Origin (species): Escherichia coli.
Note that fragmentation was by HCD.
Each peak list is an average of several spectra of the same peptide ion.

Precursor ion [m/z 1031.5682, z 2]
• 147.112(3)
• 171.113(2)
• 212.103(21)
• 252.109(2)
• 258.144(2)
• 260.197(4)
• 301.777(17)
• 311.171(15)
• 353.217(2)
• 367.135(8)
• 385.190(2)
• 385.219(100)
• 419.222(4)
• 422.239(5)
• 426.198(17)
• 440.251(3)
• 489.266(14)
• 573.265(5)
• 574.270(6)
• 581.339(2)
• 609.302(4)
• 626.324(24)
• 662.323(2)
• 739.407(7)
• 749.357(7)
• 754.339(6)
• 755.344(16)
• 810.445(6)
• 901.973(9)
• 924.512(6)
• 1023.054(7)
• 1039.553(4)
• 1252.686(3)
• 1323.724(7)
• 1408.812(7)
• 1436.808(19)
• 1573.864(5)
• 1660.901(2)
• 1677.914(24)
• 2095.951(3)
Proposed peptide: RLDPVTLEVTQAIHNDLK
Match confidence: 0.99
Runners-up: none in contention
PTMs: none
Formula: C90H152N26O29
Calculated mass: 2061.1219 Da
Fragment assignments: 385.219 is b3; 626.324 is y5; 1677.914 is y15; 1436.808 is b13; 489.266 is y4; 901.973 is b16 2+; 367.135 is int. HND; 1408.812 is a13; 1323.724 is b12; 739.407 is y6; 1023.054 is prec-NH3 2+; 810.445 is y7; 924.512 is b8; 1573.864 is b14; 260.197 is y2; 1039.553 is y9; 609.302 is y5-NH3; 147.112 is y1; 1252.686 is b11; 1660.901 is y15-NH3; 252.109 is int. HN; 581.339 is b5